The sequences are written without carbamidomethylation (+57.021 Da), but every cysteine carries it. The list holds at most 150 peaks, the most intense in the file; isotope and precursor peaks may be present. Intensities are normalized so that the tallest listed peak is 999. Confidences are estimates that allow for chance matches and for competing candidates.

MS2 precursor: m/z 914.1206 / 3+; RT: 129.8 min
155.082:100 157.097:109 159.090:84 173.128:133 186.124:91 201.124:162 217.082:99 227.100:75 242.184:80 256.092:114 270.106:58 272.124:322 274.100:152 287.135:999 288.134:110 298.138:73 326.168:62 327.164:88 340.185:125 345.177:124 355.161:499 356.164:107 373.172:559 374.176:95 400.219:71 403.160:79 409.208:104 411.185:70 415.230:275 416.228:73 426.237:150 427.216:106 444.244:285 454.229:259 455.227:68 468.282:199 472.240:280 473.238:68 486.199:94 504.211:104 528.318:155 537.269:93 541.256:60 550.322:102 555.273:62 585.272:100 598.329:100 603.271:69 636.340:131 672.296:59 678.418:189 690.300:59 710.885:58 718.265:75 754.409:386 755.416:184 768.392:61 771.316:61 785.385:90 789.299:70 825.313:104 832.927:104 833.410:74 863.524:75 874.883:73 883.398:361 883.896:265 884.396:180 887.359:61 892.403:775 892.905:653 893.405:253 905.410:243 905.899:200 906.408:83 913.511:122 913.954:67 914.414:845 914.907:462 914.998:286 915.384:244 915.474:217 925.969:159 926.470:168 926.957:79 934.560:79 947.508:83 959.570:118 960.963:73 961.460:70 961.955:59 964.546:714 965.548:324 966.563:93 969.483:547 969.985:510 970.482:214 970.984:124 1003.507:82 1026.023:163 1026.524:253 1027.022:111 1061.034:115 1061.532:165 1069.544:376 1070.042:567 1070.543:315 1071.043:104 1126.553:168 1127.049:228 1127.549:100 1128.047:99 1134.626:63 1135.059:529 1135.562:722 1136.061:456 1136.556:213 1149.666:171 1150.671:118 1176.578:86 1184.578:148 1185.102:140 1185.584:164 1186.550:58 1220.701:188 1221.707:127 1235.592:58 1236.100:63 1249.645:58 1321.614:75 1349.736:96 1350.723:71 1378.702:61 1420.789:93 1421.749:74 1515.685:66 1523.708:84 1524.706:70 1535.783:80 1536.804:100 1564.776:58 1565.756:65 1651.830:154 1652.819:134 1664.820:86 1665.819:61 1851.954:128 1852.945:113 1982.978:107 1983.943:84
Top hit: VGDTVMSISWEDAEAGKPLPEIKPGN (0.99)
PTMs: none; Formula: C120H190N30O41S; Matched intensity: 58%; Cleavages seen: 18 of 25; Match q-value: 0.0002; Protein's organism: Aquifex aeolicus; Neutral mass: 2739.340 Da; Cleavage: one end was not made by the enzyme; Stretches of unproven order: V1-G2, E11-D12, G16-K17, P18-L19, P20-E21, P24-N26
Peak identities: y3 (287.135); y21++ iso1 (1135.562); y9 (964.546); y20++ iso1 (1070.042); b4 (373.172); y18++ (969.483); y21++ (1135.059); y18++ iso1 (969.985); b4-H2O (355.161); y21++ iso2 (1136.061); y7 (754.409); y20++ (1069.544); y9 iso1 (965.548); b3 (272.124); y20++ iso2 (1070.543); a5 (444.244); b5 (472.240); y4 (415.230); b5-H2O (454.229); y19++ iso1 (1026.524); y21-NH3++ iso1 (1127.049); y18++ iso2 (970.482); y21++ iso3 (1136.556); internal PEIK (468.282); internal PLPEIK (678.418); y12 (1220.701); y7 iso1 (755.416); y11 (1149.666); y21-NH3++ (1126.553); y17++ iso1 (926.470); y20-NH3++ iso1 (1061.532); y19++ (1026.023); internal TV (201.124); y17++ (925.969); y5 (528.318); internal TV-CO (173.128); y12 iso1 (1221.707); internal LPE (340.185); a4 (345.177); y18++ iso3 (970.984); y11 iso1 (1150.671); y20-NH3++ (1061.034); y19++ iso2 (1027.022); b2 (157.097); b4-H2O iso1 (356.164); y16++ (832.927); y20++ iso3 (1071.043); internal PLPEI (550.322); internal PG (155.082); b6-H2O (585.272); y21-NH3++ iso2 (1127.549); internal DT (217.082); y21-NH3++ iso3 (1128.047); y13 (1349.736); b4 iso1 (374.176); y14 (1420.789); internal GK (186.124); b8-H2O (785.385); imm W (159.090); y9-NH3 (947.508); internal IK (242.184); internal SWE (403.160); internal PE (227.100); y18-NH3++ (960.963); y18-NH3++ iso1 (961.460); b5-H2O iso1 (455.227); b7-H2O (672.296); y18-NH3++ iso2 (961.955); y3-NH3 (270.106); y14++ (710.885)

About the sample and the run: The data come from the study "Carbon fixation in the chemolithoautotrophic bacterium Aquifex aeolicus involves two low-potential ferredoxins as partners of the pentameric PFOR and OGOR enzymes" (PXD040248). The sample derives from Aquifex aeolicus. Sample details: strain: VF5; material: cells; medium: SME mineral medium with thiosulfate under H2/CO2; time: late exponential phase; extract: total protein extract (5% SDS), S-Trap digestion. Enzyme: trypsin. Instrument = Q Exactive; fragmentation = HCD.